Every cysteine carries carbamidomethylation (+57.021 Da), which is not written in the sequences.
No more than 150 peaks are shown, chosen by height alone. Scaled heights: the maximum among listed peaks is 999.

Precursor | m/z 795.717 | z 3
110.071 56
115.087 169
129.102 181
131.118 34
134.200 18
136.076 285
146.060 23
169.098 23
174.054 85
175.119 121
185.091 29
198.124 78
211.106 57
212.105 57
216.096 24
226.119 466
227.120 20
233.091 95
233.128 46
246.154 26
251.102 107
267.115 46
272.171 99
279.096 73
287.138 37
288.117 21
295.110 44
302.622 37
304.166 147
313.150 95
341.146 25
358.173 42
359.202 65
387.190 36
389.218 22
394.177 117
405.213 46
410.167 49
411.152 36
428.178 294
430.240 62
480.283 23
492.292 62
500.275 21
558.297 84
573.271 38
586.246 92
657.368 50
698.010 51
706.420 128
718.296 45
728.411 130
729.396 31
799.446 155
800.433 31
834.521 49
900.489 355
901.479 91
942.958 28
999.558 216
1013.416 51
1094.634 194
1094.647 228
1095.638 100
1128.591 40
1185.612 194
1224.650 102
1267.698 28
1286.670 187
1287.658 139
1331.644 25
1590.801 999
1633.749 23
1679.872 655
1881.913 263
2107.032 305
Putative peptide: YDPQSDPNTTGDPYKTLFVAR
P(correct): 90%
Theoretical neutral mass: 2384.1285 Da | Intensity explained: 34% | Cleavages seen: 9 of 20 | Source protein: RRM domain-containing protein (LOC100845610, I1I319) | Residues: 125-145 | Organism: Brachypodium distachyon | Precursor neutral mass: 2384.129 Da | Stretches of unproven order: Y1-D2, P3-Q4, S5-D6, P7-D12, P13-Y14, T16-L17, F18-V19
Assigned peaks: {"136.076": "Y immonium", "175.119": "y1", "246.154": "y2", "251.102": "a2", "279.096": "b2", "313.150": "internal-PQS", "341.146": "internal-DPQ", "389.218": "internal-PYK", "428.178": "internal-DPQS", "492.292": "y4", "586.246": "internal-PNTTGD", "706.420": "y6", "834.521": "y7", "1094.634": "y9", "1095.638": "y9 iso1", "1679.872": "y15", "1881.913": "y17", "2107.032": "y19"}

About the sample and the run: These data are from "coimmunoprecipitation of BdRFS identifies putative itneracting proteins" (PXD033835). Origin (species): Brachypodium distachyon. Co-IP eluates run briefly on 12.5% SDS-PAGE, excised as single band, reduced, alkylated, in-gel trypsin digested; nanoLC on C18 PepMap 25 cm, 30 min gradient; Q Exactive HF-X top-15 DDA with HCD. Conditions of this sample: material: leaf; health: healthy; extract: co-immunoprecipitation eluate, in-gel trypsin digest. The digest was prepared with trypsin. Note that fragments of known charge are reported as if singly charged.